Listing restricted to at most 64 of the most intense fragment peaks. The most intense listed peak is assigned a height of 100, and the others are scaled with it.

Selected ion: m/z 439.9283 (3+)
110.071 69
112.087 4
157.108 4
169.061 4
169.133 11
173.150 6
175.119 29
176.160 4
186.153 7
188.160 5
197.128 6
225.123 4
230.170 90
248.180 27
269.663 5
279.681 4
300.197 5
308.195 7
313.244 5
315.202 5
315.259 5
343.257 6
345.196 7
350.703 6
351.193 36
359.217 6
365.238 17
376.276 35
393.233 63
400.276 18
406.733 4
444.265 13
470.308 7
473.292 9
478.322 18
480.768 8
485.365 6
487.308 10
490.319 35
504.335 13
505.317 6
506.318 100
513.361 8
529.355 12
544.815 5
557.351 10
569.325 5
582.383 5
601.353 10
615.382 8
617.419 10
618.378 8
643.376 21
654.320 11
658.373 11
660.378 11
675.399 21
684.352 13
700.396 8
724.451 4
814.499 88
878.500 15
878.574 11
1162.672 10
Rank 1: (+229.16)-YLHGQNK(+229.16) (99%)
Modifications: a TMT 6/10/11-plex tag on the N-terminus and a TMT 6/10/11-plex tag on K7
Elemental formula: C54[13C]8H98N14[15N]2O15
Bonds covered: 6 of 6
Observed mass: 1316.763 Da
Marked peaks: [(110.071, "imm H"), (230.170, "intact tag"), (350.703, "b4²⁺"), (365.238, "a1"), (376.276, "y1"), (393.233, "b1"), (406.733, "y5²⁺"), (473.292, "y2-NH3"), (478.322, "a2"), (490.319, "y2"), (506.318, "b2"), (601.353, "y3-NH3"), (615.382, "a3"), (618.378, "y3"), (643.376, "b3"), (658.373, "y4-NH3"), (675.399, "y4"), (700.396, "b4")]

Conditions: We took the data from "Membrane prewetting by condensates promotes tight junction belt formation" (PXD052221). The sample was taken from Canis lupus familiaris. The sample: strain: MDCK-II. Protease for the digest: trypsin. Run on Orbitrap Fusion Lumos.